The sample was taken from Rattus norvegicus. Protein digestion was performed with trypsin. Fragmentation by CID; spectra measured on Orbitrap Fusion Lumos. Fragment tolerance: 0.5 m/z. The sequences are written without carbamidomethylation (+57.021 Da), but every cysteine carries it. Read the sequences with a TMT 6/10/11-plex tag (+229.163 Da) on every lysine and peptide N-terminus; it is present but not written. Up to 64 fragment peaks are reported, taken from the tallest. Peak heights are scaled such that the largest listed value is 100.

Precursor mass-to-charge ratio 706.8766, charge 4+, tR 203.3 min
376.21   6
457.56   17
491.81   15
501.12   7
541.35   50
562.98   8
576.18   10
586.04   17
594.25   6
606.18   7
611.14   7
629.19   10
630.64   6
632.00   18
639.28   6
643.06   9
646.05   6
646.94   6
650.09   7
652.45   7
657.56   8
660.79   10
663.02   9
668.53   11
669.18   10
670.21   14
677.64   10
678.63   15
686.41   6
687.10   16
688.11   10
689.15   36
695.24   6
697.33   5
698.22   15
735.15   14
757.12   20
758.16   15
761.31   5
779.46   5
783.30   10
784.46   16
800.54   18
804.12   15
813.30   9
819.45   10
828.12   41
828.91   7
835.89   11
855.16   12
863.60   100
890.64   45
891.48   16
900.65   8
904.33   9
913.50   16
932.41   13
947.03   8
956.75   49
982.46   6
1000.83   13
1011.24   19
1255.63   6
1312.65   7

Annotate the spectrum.
576.18 -> y4+ | 735.15 -> y12++ | 757.12 -> b12++ | 784.46 -> y13++ | 800.54 -> b5+ | 828.12 -> y14++ | 863.60 -> y15++ | 890.64 -> b15++ | 913.50 -> b6+ | 932.41 -> y7+ | 947.03 -> b16++ | 956.75 -> y17++ | 982.46 -> b7-H2O+ | 1011.24 -> b17++ | 1312.65 -> y11+

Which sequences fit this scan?
QIDDVLSVASVRPAVLQVECHPY
Chance of being right: 0.99

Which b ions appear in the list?
b5, b6, b12, b15, b16 and b17.